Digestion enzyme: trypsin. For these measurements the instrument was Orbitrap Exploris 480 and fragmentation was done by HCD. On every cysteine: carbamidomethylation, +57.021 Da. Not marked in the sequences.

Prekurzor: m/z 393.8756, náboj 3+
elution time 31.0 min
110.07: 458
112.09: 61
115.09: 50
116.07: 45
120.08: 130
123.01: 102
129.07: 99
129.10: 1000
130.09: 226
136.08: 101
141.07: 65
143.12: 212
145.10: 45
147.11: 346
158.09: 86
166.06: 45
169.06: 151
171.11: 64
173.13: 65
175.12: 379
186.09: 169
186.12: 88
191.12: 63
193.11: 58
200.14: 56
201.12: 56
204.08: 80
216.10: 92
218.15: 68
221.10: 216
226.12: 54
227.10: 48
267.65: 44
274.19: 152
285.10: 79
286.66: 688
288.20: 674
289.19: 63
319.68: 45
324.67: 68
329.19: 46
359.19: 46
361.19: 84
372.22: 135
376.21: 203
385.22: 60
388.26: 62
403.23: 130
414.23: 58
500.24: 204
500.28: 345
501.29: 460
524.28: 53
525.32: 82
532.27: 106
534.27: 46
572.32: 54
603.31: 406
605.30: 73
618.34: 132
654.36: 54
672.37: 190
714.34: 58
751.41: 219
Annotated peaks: 110.07 = H immonium, 129.10 = y1-H2O, 130.09 = y1-NH3, 145.10 = y3++, 147.11 = y1, 200.14 = y2-H2O, 201.12 = y2-NH3, 216.10 = a2, 218.15 = y2, 289.19 = y3, 376.21 = y7++, 388.26 = y4, 524.28 = y10-H2O++, 525.32 = y5, 534.27 = int(PEHVA), 605.30 = int(PEHVAA), 654.36 = y6, 751.41 = y7
Hits: {"NEGKPEHVAAK": "almost certain, 99%"}
Precursor mass error: +0.5 ppm
Share of listed intensity explained: 32%
Cleavages seen: 7 of 10
Neutral mass: 1178.605 Da
Specificity: one end was not made by the enzyme
Residues whose order the peaks leave open: N1-K4